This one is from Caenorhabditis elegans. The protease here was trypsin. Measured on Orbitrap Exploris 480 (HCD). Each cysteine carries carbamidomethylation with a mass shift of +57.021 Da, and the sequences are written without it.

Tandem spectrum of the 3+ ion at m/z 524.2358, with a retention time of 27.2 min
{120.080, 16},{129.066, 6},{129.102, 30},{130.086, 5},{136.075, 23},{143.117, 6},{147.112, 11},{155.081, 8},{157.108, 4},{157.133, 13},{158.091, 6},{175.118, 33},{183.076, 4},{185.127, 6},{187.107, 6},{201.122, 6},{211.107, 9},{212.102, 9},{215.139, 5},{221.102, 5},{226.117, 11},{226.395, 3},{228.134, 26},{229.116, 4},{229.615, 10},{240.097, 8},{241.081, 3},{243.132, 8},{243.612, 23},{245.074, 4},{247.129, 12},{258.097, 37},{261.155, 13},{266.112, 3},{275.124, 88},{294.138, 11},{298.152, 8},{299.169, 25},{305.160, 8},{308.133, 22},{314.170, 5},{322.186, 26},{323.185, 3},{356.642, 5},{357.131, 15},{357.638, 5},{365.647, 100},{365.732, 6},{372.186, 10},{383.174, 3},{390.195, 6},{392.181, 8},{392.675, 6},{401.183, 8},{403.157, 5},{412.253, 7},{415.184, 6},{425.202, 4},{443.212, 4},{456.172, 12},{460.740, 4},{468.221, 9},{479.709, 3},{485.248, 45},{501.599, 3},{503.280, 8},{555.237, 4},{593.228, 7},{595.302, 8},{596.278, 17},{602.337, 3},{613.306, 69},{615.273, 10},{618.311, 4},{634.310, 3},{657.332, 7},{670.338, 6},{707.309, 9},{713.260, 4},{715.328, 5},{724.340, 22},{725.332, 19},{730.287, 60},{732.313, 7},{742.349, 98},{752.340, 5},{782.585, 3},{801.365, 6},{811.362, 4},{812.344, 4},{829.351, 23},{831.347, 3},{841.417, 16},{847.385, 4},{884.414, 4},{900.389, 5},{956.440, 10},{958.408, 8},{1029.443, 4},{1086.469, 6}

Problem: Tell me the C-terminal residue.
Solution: Residue: arginine (R).

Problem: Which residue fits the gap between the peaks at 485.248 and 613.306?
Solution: Taking the difference yields 128.058, in agreement with glutamine (Q), residue mass 128.059.

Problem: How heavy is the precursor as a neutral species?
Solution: A neutral mass of 1569.686 Da follows from (m/z − 1.00728) × 3.

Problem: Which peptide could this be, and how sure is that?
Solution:
- HHPNEDVEQYFR, 90%

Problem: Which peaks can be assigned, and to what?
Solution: 120.080 -> imm(F), 136.075 -> imm(Y), 157.108 -> y1-H2O+, 158.091 -> y1-NH3+, 175.118 -> y1+, 201.122 -> int. VE-CO, 211.107 -> int. VE-H2O, 212.102 -> int. PN, 229.116 -> int. VE, 243.612 -> b4++, 245.074 -> int. ED, 247.129 -> a2+, 275.124 -> b2+, 305.160 -> y2-NH3+, 308.133 -> b5++, 322.186 -> y2+, 356.642 -> b6-H2O++, 357.131 -> b6-NH3++, 365.647 -> b6++, 415.184 -> b7++, 456.172 -> int. PNED, 468.221 -> y3-NH3+, 485.248 -> y3+, 555.237 -> int. PNEDV, 596.278 -> y4-NH3+, 613.306 -> y4+, 713.260 -> b6-NH3+, 724.340 -> y5-H2O+, 730.287 -> b6+, 742.349 -> y5+, 801.365 -> a7+, 829.351 -> b7+, 841.417 -> y6+, 956.440 -> y7+

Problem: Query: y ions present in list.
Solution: y1, y2, y3, y4, y5, y6 and y7.

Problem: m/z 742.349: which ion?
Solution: m/z 742.349 represents y5+, namely the last 5 residues (EQYFR), charge 1+.

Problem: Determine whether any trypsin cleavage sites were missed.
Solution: None present.